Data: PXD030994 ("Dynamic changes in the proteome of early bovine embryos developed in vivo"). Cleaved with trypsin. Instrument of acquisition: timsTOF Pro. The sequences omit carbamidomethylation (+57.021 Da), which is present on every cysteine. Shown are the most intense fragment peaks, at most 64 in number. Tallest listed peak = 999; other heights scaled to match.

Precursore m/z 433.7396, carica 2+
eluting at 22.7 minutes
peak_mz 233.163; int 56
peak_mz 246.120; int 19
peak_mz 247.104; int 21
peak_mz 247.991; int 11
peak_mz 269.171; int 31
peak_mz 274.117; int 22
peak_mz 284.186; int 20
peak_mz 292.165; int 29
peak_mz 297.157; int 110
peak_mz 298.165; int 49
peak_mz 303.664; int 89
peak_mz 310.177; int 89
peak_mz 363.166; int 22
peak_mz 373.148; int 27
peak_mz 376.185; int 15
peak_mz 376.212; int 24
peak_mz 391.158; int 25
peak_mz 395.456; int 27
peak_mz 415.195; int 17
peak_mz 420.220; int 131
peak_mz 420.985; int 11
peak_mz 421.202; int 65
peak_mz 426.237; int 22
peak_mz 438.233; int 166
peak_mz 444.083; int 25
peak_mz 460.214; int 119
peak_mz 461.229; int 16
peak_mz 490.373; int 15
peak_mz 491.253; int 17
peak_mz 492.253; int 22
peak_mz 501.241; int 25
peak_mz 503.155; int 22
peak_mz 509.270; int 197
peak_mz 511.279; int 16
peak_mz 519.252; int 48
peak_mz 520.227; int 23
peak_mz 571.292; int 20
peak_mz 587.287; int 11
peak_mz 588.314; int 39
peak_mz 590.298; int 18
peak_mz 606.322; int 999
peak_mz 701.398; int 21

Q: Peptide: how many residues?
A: 7 residues.

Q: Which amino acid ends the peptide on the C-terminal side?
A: Lysine (K).

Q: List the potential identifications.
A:
1. FIPAQYK, probability 99%

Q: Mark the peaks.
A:
606.322 y5
509.270 y4
438.233 y3
420.220 y3-H2O
460.214 internal PAQY
297.157 internal PAQ
310.177 y2
303.664 y5(2+)
421.202 y3-NH3
233.163 a2
292.165 y2-H2O
363.166 internal AQY

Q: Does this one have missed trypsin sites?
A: Zero.

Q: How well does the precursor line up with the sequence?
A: The error is -5.9 ppm relative to the theoretical m/z of 433.7422.

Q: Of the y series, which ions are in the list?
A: y2, y3, y4 and y5.